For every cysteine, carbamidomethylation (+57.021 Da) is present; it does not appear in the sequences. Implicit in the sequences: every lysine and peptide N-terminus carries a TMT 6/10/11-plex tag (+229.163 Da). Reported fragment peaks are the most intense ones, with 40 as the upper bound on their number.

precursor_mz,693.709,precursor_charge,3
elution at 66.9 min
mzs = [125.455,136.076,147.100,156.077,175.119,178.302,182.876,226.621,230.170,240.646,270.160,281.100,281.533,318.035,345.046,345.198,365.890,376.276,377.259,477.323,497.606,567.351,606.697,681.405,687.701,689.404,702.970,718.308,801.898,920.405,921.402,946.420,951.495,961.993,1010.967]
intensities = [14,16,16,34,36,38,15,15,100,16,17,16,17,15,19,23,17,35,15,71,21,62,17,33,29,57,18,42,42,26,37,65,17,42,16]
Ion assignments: 376.276 is y_1, 477.323 is y_2, 689.404 is y_4, 567.351 is y_6^2, 681.405 is y_8^2, 345.198 is b_1, 718.308 is b_4, 946.420 is b_6, 801.898 is b_10^2, 687.701 is prec-H2O^3, 230.170 is tag ion
Candidate: DEEDLDSKPDTK
How sure: firm, 99%
Close rivals: none found
Modified residues: only the fixed ones; Theoretical neutral mass: 2078.0988 Da; Share of listed intensity explained: 52%; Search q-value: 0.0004; Protein: Midasin (Mdn1, A2ANY6); Protein positions: 4706-4717; Taxon: Mus musculus; Observed mass: 2078.105 Da; Residues the ladder does not order: E2-D4, L5-D6, S7-K8, P9-D10

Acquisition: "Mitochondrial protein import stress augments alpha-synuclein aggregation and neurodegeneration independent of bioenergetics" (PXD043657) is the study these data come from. The sample was sourced from Mus musculus. The sample: material: spinal cord, Triton X-100 insoluble fraction; extract: 0.5% Triton X-100 insoluble fraction. Enzyme: trypsin. Run on Orbitrap Fusion Lumos.